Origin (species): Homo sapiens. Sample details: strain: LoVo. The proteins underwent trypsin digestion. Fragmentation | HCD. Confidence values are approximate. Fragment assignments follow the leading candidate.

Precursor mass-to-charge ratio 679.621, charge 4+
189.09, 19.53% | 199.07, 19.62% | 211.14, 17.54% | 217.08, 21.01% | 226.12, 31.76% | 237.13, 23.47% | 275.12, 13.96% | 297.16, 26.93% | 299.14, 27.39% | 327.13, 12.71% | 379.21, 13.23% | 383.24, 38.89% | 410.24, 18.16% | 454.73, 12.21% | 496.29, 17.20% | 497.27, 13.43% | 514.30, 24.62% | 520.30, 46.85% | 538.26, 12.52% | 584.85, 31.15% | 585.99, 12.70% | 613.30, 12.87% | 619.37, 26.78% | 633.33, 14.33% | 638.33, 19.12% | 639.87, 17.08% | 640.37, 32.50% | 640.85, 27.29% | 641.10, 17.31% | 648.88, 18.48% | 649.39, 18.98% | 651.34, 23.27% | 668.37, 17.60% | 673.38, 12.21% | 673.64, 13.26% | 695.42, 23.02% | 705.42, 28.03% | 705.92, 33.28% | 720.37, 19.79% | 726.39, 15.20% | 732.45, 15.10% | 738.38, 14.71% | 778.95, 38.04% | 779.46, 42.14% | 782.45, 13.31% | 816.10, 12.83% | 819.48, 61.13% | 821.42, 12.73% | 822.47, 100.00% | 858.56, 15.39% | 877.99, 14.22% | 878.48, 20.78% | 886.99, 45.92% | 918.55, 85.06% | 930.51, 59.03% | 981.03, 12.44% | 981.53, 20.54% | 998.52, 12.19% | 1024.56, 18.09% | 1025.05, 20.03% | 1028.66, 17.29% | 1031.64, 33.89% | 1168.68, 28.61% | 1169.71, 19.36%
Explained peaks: {"189.09": "internal ST", "199.07": "internal SE-18", "217.08": "internal SE", "226.12": "internal PQ", "237.13": "internal VH", "275.12": "internal HH", "297.16": "internal PQA", "379.21": "internal IQH", "383.24": "y3", "520.30": "y4", "584.85": "y10^2", "619.37": "y5", "639.87": "y11-18^2", "640.37": "y11-17^2", "648.88": "y11^2", "651.34": "b6-17", "668.37": "b6", "705.42": "y12^2", "705.92": "y12^2 isotope", "732.45": "y6", "738.38": "b7-17", "778.95": "y13^2", "779.46": "y13^2 isotope", "819.48": "y7", "822.47": "y14^2", "877.99": "y15-18^2", "878.48": "y15-17^2", "886.99": "y15^2", "918.55": "y8", "930.51": "y16^2", "981.03": "y17^2", "981.53": "y17^2 isotope", "1024.56": "y18^2", "1031.64": "y9", "1168.68": "y10"}
Sequence: [Carbamyl]-LPQASKSTSESFIQHIVSLVHHVK
P(correct): 85%
Also possible: LPQASK[Carbamyl]STSESFIQHIVSLVHHVK (10%)
These differ only in where the modification sits.
Mods: carbamylation on the N-terminus
Chemical formula: C121H195N35O36
Calculated mass: 2714.4504 Da
Taxon: Homo sapiens
Stretches of unproven order: L1-K6, H22-K24